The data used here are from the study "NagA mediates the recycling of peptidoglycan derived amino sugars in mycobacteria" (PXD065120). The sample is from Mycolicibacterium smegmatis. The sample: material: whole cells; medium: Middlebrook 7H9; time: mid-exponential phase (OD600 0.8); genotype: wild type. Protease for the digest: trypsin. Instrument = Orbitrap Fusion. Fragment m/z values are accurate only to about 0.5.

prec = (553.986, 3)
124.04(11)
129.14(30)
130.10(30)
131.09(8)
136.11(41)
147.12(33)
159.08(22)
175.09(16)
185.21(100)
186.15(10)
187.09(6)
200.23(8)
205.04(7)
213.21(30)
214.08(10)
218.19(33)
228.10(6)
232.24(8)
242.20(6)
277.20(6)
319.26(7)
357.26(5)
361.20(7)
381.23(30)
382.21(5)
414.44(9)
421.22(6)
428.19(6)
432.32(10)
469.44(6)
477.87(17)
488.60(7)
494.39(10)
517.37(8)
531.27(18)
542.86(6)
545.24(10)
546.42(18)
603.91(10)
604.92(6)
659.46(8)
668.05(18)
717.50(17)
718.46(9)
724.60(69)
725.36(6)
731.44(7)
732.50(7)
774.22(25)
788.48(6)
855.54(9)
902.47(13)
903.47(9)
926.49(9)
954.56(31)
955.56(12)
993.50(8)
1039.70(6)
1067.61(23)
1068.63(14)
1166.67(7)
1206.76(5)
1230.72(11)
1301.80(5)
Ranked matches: {"LVLQDDRNLVLYAK": "99%"}
Molecular formula: C75H126N20O22; Explained intensity: 63%; Cleavages seen: 12 of 13; Species: Mycolicibacterium smegmatis; Observed mass: 1658.936 Da; Residues the ladder does not order: D6-R7
Identified fragments: y1-H2O = 129.14; y1-NH3 = 130.10; imm Y = 136.11; y1 = 147.12; a2 = 185.21; y2-H2O = 200.23; b2 = 213.21; y2 = 218.19; y3 = 381.23; y3 iso1 = 382.21; b7^2 = 421.22; b8^2 = 477.87; y4 = 494.39; y9^2 = 546.42; y10^2 = 603.91; y11^2 = 668.05; y12^2 = 724.60; y13^2 = 774.22; b8 = 954.56; b8 iso1 = 955.56; b9 = 1067.61; b9 iso1 = 1068.63; b10 = 1166.67; y10 = 1206.76